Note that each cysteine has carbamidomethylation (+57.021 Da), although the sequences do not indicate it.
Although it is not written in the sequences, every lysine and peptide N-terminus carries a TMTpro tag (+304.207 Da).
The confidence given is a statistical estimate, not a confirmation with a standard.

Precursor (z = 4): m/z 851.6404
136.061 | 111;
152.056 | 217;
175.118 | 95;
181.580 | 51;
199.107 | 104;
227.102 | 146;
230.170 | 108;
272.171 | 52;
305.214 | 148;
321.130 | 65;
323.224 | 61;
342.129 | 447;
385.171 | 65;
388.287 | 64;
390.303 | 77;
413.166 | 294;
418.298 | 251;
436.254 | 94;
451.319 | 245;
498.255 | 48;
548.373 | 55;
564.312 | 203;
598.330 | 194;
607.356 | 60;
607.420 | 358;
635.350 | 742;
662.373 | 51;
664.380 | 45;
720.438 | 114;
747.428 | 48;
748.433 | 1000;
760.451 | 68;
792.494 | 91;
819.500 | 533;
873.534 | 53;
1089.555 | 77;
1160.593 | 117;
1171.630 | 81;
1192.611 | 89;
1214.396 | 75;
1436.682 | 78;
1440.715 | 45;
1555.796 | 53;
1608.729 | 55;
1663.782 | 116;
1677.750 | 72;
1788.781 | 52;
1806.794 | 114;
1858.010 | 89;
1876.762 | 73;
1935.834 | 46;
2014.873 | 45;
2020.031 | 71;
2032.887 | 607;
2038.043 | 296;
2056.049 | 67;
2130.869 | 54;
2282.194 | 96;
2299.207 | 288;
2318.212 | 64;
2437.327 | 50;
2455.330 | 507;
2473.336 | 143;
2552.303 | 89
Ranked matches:
#1 MQAIPEDAIPEES(+79.97)GDEDEEDPDKR (0.99)
PTMs: phosphorylation on S13; Chemical formula: C126[13C]14H222N31[15N]4O58PS; Precursor mass error: +0.5 ppm; Bond coverage: 13 of 23; Species: Mus musculus; Observed mass: 3402.532 Da; Specificity: one end was not made by the enzyme
Peak identities: y1 at 175.118; internal PE-CO at 199.107; internal PE at 227.102; whole tag at 305.214; internal PED at 342.129; internal PEDA at 413.166; b1 at 436.254; b2 at 564.312; a3 at 607.356; y2 at 607.420; b3 at 635.350; a4 at 720.438; b4 at 748.433; y4 at 819.500; b7 at 1089.555; b8 at 1160.593; y7 at 1192.611; y9 at 1436.682; y11 at 1608.729; y12-H3PO4 at 1677.750; y13-H3PO4 at 1806.794; y14-H3PO4 at 1935.834; y15-H3PO4 at 2032.887; y15 at 2130.869

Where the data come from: The specimen is from Mus musculus. Recorded for this sample: material: chondrocytes; extract: phosphopeptide enriched (Fe-NTA); fraction: 07. The digestion used trypsin. The peptides were measured on Orbitrap Fusion Lumos.